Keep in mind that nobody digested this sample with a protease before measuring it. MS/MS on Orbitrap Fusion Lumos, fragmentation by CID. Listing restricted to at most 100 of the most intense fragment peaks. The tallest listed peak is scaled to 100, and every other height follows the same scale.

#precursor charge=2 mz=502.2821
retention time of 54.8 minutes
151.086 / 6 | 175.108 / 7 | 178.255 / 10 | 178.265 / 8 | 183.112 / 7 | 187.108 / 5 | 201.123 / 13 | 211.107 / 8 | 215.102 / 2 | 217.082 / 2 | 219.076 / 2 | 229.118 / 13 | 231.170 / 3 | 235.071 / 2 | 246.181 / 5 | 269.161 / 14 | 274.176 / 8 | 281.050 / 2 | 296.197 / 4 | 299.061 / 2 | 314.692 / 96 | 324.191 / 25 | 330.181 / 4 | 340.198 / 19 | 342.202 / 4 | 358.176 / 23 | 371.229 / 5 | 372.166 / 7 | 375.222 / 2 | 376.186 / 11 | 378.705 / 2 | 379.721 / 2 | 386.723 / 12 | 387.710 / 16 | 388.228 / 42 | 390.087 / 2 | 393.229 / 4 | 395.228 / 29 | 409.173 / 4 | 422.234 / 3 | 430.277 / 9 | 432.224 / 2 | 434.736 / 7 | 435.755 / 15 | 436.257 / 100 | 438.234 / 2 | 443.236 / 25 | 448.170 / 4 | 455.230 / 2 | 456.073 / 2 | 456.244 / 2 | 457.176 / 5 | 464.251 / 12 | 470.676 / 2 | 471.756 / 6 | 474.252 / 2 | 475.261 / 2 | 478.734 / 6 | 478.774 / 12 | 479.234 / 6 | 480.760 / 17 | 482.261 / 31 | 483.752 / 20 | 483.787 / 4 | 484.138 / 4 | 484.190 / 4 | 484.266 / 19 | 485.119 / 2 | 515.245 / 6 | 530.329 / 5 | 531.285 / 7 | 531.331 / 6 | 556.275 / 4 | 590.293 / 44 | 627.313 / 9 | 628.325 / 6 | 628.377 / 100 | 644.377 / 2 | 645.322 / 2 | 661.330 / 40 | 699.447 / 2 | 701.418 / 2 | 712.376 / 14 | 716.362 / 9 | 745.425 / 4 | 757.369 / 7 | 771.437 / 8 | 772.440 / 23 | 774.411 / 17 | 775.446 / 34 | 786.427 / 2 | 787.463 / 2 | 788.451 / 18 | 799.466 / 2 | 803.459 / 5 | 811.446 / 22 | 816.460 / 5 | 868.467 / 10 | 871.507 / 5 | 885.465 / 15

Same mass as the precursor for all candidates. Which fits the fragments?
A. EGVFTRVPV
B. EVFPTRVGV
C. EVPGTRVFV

Answer: B (EVFPTRVGV).

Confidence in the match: 0.99
Labelled peaks:
  628.377 y6
  314.692 y6^2+
  388.228 y7^2+
  775.446 y7
  358.176 b3-H2O
  811.446 b7-H2O
  712.376 b6-H2O
  201.123 a2
  229.118 b2
  376.186 b3
  868.467 b8-H2O
  430.277 y4
  274.176 y3
  211.107 b2-H2O
  434.736 b8-H2O^2+
  175.108 y2
  556.275 b5-H2O
  455.230 b4-H2O
Likely also present: EVIASYAHL (2+, m/z 501.77): y2 269.161, y3 340.198, b3 342.202, y5 590.293, y6 661.330, y7 774.411